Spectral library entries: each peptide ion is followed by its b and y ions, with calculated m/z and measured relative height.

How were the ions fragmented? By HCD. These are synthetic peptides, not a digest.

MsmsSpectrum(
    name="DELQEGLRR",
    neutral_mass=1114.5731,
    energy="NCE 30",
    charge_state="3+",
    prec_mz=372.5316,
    ions={175.119: (160, "y_1"), 245.077: (160, "b_2"), 251.166: (150, "y_4²⁺"), 315.688: (130, "y_5²⁺"), 379.717: (490, "y_6²⁺"), 436.259: (1000, "y_7²⁺"), 500.780: (90, "y_8²⁺"), 501.326: (30, "y_4"), 630.368: (50, "y_5")}
)

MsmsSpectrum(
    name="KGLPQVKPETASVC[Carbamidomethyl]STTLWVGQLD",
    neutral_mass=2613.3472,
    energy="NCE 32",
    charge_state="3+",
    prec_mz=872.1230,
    ions={134.045: (198, "y_1"), 186.124: (33, "b_2"), 247.129: (1000, "y_2"), 299.208: (417, "b_3"), 375.187: (88, "y_3"), 396.261: (33, "b_4"), 432.209: (143, "y_4"), 524.319: (99, "b_5"), 531.277: (231, "y_5"), 575.335: (44, "b_11²⁺"), 618.851: (66, "b_12²⁺"), 623.388: (517, "b_6"), 668.385: (187, "b_13²⁺"), 717.357: (132, "y_6"), 748.401: (154, "b_14²⁺"), 751.482: (330, "b_7"), 791.917: (165, "b_15²⁺"), 830.441: (33, "y_7"), 842.440: (121, "b_16²⁺"), 892.964: (396, "b_17²⁺"), 931.488: (143, "y_8"), 949.506: (571, "b_18²⁺"), 1042.546: (220, "b_19²⁺"), 1092.080: (77, "b_20²⁺"), 1149.663: (55, "b_11"), 1236.695: (44, "b_12")}
)

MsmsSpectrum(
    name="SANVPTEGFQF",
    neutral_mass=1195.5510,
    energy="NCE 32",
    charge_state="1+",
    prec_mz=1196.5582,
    ions={159.076: (140, "b_2"), 273.119: (750, "b_3"), 294.145: (220, "y_2"), 372.188: (250, "b_4"), 441.213: (30, "y_3"), 469.241: (40, "b_5"), 627.277: (60, "y_5"), 699.331: (70, "b_7"), 728.325: (70, "y_6"), 756.352: (50, "b_8"), 825.378: (1000, "y_7"), 903.421: (50, "b_9"), 924.446: (70, "y_8"), 1031.479: (30, "b_10")}
)

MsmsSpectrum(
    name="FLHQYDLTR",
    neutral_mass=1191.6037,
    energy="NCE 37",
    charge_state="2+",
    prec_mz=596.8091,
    ions={175.119: (310, "y_1"), 261.160: (10, "b_2"), 276.167: (70, "y_2"), 389.251: (520, "y_3"), 398.219: (260, "b_3"), 466.733: (580, "y_7²⁺"), 504.278: (140, "y_4"), 523.275: (40, "y_8²⁺"), 526.277: (30, "b_4"), 667.341: (640, "y_5"), 795.400: (1000, "y_6"), 804.367: (20, "b_6"), 932.458: (410, "y_7"), 1045.542: (30, "y_8")}
)

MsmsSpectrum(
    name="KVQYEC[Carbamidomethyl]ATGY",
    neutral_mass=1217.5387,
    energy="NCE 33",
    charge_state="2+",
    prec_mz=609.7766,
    ions={182.081: (1000, "y_1"), 228.171: (40, "b_2"), 239.103: (800, "y_2"), 340.150: (170, "y_3"), 356.229: (170, "b_3"), 404.687: (40, "b_6²⁺"), 490.729: (60, "b_8²⁺"), 519.293: (90, "b_4"), 571.218: (20, "y_5"), 648.335: (230, "b_5"), 808.366: (190, "b_6"), 879.403: (250, "b_7"), 980.451: (170, "b_8"), 1037.472: (130, "b_9")}
)